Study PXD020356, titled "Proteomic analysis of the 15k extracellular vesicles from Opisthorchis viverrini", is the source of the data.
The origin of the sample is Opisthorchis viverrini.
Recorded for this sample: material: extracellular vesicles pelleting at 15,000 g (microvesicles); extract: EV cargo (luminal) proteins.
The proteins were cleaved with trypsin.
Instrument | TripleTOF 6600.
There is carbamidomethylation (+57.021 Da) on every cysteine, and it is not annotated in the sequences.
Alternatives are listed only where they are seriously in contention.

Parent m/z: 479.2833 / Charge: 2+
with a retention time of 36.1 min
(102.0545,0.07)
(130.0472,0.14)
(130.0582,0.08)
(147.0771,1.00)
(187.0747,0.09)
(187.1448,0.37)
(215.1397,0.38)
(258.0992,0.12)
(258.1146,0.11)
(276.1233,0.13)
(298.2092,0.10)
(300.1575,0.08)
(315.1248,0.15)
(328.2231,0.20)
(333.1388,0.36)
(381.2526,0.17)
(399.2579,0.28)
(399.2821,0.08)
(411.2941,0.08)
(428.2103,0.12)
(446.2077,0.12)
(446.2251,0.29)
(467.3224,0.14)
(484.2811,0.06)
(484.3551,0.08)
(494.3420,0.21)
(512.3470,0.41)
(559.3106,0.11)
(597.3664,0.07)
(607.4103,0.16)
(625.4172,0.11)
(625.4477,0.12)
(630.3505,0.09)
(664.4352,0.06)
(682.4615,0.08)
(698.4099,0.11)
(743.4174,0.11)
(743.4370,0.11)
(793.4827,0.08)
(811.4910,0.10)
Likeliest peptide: TLLALLGEQ, probability 0.99
Modifications: none
Precursor error: -2.3 ppm
Bond coverage: 7 of 8
From protein: Annexin (T265_08894, A0A074ZC71)
Residues: 382-390
Precursor neutral mass: 956.552 Da
Identified fragments:
147.08	y1
276.12	y2
333.14	y3
446.23	y4
559.31	y5
630.35	y6
743.44	y7
215.14	b2
328.22	b3
399.26	b4
512.35	b5
625.42	b6
682.46	b7
811.49	b8
315.12	y3-H2O
428.21	y4-H2O
381.25	b4-H2O
494.34	b5-H2O
607.41	b6-H2O
664.44	b7-H2O
793.48	b8-H2O
187.14	a2
300.16	int LGE
102.05	imm E